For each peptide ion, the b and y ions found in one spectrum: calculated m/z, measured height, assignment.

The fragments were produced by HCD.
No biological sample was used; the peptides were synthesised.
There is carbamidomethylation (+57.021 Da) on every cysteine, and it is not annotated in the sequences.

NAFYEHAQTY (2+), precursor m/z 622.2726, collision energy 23
182.081 Th / 340 (y1)
186.087 Th / 559 (b2)
283.129 Th / 537 (y2)
333.156 Th / 430 (b3)
411.187 Th / 23 (y3)
481.212 Th / 65 (b8^2)
496.219 Th / 26 (b4)
529.733 Th / 140 (y8^2)
531.736 Th / 177 (b9^2)
565.251 Th / 32 (y9^2)
619.283 Th / 69 (y5)
748.326 Th / 140 (y6)
762.321 Th / 41 (b6)
833.358 Th / 81 (b7)
911.389 Th / 591 (y7)
961.416 Th / 550 (b8)
1058.458 Th / 999 (y8)
1062.464 Th / 185 (b9)
1129.495 Th / 44 (y9)

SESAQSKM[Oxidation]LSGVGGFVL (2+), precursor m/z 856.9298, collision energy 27
132.102 Th / 37 (y1)
217.082 Th / 391 (b2)
231.170 Th / 765 (y2)
304.114 Th / 225 (b3)
375.151 Th / 146 (b4)
378.239 Th / 62 (y3)
433.190 Th / 12 (b8^2)
435.260 Th / 24 (y4)
489.732 Th / 17 (b9^2)
492.282 Th / 134 (y5)
503.210 Th / 203 (b5)
533.248 Th / 60 (b10^2)
561.758 Th / 263 (b11^2)
590.242 Th / 117 (b6)
591.350 Th / 47 (y6)
611.293 Th / 309 (b12^2)
639.803 Th / 277 (b13^2)
648.372 Th / 102 (y7)
668.314 Th / 999 (b14^2)
718.337 Th / 97 (b7)
735.404 Th / 126 (y8)
741.848 Th / 609 (b15^2)
791.383 Th / 166 (b16^2)
865.372 Th / 125 (b8)
978.456 Th / 313 (b9)
1065.488 Th / 249 (b10)
1122.510 Th / 193 (b11)
1210.650 Th / 135 (y12)
1221.578 Th / 509 (b12)
1278.599 Th / 113 (b13)
1335.621 Th / 400 (b14)
1338.709 Th / 59 (y13)
1409.746 Th / 16 (y14)
1482.689 Th / 204 (b15)

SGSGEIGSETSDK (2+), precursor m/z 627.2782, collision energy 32
145.061 Th / 162 (b2)
147.113 Th / 29 (y1)
232.093 Th / 88 (b3)
262.140 Th / 45 (y2)
289.114 Th / 40 (b4)
349.172 Th / 87 (y3)
418.157 Th / 187 (b5)
418.703 Th / 22 (y8^2)
450.219 Th / 130 (y4)
483.225 Th / 7 (y9^2)
531.241 Th / 46 (b6)
555.251 Th / 10 (y11^2)
579.262 Th / 55 (y5)
583.762 Th / 4 (y12^2)
588.262 Th / 5 (b7)
666.294 Th / 132 (y6)
675.294 Th / 4 (b8)
723.316 Th / 999 (y7)
804.337 Th / 2 (b9)
836.400 Th / 543 (y8)
965.442 Th / 86 (y9)
1022.464 Th / 181 (y10)
1109.496 Th / 55 (y11)
1166.517 Th / 10 (y12)

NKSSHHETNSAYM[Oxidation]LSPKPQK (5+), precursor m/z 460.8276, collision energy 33
147.113 Th / 198 (y1)
243.145 Th / 126 (b2)
275.171 Th / 78 (y2)
299.190 Th / 100 (y5^2)
342.706 Th / 147 (y6^2)
345.825 Th / 156 (b9^3)
346.167 Th / 128 (b6^2)
369.867 Th / 169 (y9^3)
372.224 Th / 999 (y3)
374.836 Th / 118 (b10^3)
399.248 Th / 82 (y7^2)
410.688 Th / 227 (b7^2)
460.571 Th / 86 (y12^3)
461.212 Th / 511 (b8^2)
472.765 Th / 413 (y8^2)
500.319 Th / 98 (y4)
518.234 Th / 908 (b9^2)
554.297 Th / 628 (y9^2)
561.750 Th / 595 (b10^2)
589.816 Th / 117 (y10^2)
597.268 Th / 132 (b11^2)
597.372 Th / 688 (y5)
633.332 Th / 63 (y11^2)
684.404 Th / 509 (y6)
691.327 Th / 71 (b6)
797.488 Th / 539 (y7)
944.523 Th / 50 (y8)